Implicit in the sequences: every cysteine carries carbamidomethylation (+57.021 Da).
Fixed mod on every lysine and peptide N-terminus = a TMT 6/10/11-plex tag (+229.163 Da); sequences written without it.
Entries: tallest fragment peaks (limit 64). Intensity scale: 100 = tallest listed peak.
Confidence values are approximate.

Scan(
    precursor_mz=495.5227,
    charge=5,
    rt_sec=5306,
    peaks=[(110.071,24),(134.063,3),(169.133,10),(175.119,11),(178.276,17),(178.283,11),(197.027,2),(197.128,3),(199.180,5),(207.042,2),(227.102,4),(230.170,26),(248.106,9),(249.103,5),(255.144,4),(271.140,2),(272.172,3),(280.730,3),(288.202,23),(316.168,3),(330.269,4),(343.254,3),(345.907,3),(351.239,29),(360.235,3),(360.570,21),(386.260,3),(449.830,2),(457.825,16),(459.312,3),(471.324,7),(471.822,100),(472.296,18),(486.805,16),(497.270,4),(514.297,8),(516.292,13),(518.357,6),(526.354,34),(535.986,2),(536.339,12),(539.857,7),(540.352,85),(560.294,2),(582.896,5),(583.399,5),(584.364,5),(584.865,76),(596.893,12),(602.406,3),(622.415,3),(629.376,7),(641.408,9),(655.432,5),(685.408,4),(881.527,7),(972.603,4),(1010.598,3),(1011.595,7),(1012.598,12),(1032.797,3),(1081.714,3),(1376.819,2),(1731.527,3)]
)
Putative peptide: LQ(+0.98)IKHLLPVTKPEIR (confidence 99%)
Molecular formula: C107[13C]12H204N25[15N]3O27
Calculated mass: 2472.5764 Da
Cleavages seen: 11 of 14
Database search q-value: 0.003
Order taken from the database: I3-K4, T10-K11, P12-E13
Annotation:
110.071	imm H
169.133	int(PV-CO)
175.119	y1
197.128	int(PV)
227.102	int(PE)
230.170	intact tag
288.202	y2
343.254	b1
360.570	b5³⁺
459.312	int(TK)
471.822	b4²⁺
472.296	b2
486.805	y6²⁺
497.270	y4-NH3
514.297	y4
536.339	y7²⁺
540.352	b5²⁺
584.364	int(KPE)
584.865	y8²⁺
596.893	b6²⁺
641.408	y9²⁺
655.432	int(PVTK)
685.408	int(TKPE)
881.527	int(PVTKPE)
972.603	y6

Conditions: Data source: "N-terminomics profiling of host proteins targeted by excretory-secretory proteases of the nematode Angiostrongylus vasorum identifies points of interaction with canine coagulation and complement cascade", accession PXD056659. Species listed for the study: Canis lupus familiaris and Angiostrongylus vasorum. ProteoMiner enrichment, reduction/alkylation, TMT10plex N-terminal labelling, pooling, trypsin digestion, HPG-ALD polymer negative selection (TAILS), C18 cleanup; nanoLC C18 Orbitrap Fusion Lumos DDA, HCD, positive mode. Proteolysis was carried out with trypsin. The fragmentation method was HCD, and the measurements were made on Orbitrap Fusion Lumos.